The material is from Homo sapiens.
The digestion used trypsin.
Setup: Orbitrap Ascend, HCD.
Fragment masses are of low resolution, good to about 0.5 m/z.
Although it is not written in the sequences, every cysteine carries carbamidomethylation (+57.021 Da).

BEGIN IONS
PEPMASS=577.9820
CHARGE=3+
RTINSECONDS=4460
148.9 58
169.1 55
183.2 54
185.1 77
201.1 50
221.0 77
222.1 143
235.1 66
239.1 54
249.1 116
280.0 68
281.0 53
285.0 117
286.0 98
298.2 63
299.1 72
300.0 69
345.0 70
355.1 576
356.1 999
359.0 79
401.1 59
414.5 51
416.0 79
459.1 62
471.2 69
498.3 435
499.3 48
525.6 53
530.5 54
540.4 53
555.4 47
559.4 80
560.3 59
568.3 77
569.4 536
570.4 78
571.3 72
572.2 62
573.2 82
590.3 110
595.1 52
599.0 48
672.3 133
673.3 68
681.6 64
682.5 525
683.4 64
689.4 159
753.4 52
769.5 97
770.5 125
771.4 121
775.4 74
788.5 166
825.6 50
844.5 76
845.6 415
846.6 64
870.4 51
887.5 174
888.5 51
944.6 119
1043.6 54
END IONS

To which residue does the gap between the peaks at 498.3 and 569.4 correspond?
Delta = 71.1; match: alanine (A) (residue mass 71.0).

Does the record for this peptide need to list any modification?
Yes, this peptide has a heavy SILAC label on R15.

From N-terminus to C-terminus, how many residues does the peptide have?
15 amino acid residues.

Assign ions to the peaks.
185.1 = y1 | 298.2 = y2 | 498.3 = y4 | 569.4 = y5 | 682.5 = y6 | 845.6 = y7 | 944.6 = y8 | 1043.6 = y9 | 590.3 = b5 | 689.4 = b6 | 788.5 = b7 | 887.5 = b8 | 573.2 = b5-NH3 | 672.3 = b6-NH3 | 870.4 = b8-NH3 | 499.3 = y4 isotope | 570.4 = y5 isotope | 673.3 = b6-NH3 isotope | 683.4 = y6 isotope | 846.6 = y7 isotope | 888.5 = b8 isotope

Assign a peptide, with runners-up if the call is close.
TNDQMVVVYLASLIR(+10)
Conf.: 0.99
Other candidates: none found

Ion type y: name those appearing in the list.
y1, y2, y4, y5, y6, y7, y8 and y9.